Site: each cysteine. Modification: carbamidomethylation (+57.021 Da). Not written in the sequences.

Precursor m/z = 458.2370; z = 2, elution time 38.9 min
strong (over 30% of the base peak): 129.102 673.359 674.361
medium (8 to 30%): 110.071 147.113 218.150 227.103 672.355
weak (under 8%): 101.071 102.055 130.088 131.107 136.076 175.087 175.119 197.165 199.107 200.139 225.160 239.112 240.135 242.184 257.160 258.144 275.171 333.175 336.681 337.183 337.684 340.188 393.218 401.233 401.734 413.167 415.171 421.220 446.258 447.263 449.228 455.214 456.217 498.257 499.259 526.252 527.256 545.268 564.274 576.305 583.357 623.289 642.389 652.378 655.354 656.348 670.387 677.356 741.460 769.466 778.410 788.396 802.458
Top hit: HTLSW[Oxidation]QK
Match confidence: 40%
Neutral mass: 914.459 Da
Matched peaks: 129.10 [y1-H2O]; 110.07 [H immonium]; 147.11 [y1]; 130.09 [y1-NH3]; 449.23 [precursor-H2O++]; 239.11 [b2]; 421.22 [b4-H2O]; 677.36 [y5]; 778.41 [y6]; 101.07 [Q immonium]; 623.29 [b5-H2O]; 258.14 [y2-NH3]; 564.27 [y4]; 257.16 [y2-H2O]; 275.17 [y2]

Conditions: The sample comes from Saccharomyces cerevisiae. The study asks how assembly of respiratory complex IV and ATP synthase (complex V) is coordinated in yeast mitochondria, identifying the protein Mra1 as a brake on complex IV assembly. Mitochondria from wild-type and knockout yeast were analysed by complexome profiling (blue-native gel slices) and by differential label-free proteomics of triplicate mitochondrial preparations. Sample conditions: material: mitochondria. Proteolysis was carried out with trypsin. The measurements were made on Orbitrap Exploris 480.